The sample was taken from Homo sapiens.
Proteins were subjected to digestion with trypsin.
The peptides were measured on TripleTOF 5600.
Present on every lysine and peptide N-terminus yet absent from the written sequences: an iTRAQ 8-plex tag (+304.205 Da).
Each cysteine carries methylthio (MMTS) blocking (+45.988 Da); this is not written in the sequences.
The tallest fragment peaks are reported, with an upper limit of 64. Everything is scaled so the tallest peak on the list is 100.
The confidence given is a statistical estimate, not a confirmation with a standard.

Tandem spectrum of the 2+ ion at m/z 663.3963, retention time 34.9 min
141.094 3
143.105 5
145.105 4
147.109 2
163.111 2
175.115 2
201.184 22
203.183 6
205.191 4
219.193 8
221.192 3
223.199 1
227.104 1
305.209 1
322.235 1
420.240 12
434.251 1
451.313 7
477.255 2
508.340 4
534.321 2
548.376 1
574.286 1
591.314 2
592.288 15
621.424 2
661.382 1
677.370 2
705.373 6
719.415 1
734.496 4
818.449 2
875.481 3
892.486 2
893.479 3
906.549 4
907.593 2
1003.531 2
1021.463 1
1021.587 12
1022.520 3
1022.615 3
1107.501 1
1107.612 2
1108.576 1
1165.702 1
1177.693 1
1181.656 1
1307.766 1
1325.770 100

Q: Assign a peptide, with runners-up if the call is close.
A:
1) DGDILGK: firm

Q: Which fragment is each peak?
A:
- 420.240: b1
- 451.313: y1
- 477.255: b2
- 508.340: y2
- 574.286: b3-H2O
- 592.288: b3
- 621.424: y3
- 705.373: b4
- 734.496: y4
- 818.449: b5
- 875.481: b6
- 906.549: y6

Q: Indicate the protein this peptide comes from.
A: 10 kDa heat shock protein, mitochondrial (HSPE1, P61604), residues 93 to 99; the same sequence is also encoded elsewhere (other genes: 1).

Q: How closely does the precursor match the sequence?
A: Using the theoretical m/z of 663.3979, one obtains an error of -2.4 ppm.

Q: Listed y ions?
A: y1, y2, y3, y4 and y6.

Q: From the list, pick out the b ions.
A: b1, b2, b3, b4, b5 and b6.